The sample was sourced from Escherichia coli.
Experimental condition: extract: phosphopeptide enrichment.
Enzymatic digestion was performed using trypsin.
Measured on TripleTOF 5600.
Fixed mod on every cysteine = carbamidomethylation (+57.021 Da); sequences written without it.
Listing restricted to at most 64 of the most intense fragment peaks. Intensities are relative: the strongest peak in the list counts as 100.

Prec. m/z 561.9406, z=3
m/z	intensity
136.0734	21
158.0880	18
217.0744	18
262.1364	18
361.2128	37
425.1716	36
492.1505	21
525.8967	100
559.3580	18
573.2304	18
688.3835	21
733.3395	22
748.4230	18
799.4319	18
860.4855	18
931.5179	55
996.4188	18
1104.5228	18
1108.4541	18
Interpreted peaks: y3 361.2128; b5-18 425.1716; y6 688.3835; imm. Y 136.0734; b6-17 573.2304; y2 262.1364; y7-17 799.4319; b9 996.4188
Match: NAGAEFYDQEVVVDK [60%]